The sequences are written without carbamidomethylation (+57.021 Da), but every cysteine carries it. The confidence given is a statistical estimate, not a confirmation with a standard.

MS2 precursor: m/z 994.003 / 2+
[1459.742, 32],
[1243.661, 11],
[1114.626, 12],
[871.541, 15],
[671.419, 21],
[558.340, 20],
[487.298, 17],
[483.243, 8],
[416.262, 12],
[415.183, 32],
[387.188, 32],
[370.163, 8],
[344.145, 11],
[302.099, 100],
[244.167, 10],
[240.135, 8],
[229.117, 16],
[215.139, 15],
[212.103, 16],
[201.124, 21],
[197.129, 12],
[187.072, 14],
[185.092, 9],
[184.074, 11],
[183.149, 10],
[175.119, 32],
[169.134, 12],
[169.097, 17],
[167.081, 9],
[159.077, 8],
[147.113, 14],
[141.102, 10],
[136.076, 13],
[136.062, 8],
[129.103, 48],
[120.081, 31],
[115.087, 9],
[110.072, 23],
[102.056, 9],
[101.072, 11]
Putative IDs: {"ADDLISEENETVLAALQR": 0.99}
Formula: C83H139N23O33
Theoretical neutral mass: 1985.9906 Da
Explained intensity: 59%
Protein match: Cytochrome b-c1 complex subunit 7 (qcr7, Q871K1)
Protein positions: 40-57
Species: Neurospora crassa
Measured neutral mass: 1985.991 Da
Peak labels:
101.072	immonium Q
102.056	immonium E
159.077	a2
175.119	y1
187.072	b2
201.124	internal IS
229.117	internal DL
302.099	b3
344.145	internal DDL
387.188	a4
415.183	b4
416.262	y3
487.298	y4
558.340	y5
671.419	y6
871.541	y8
1114.626	y10
1243.661	y11
1459.742	y13

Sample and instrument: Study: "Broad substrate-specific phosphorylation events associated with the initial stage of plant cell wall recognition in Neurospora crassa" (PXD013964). Taxon: Neurospora crassa. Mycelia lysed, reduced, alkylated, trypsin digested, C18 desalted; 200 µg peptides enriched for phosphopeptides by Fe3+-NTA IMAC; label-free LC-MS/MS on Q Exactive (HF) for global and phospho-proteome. Protein digestion was performed with trypsin.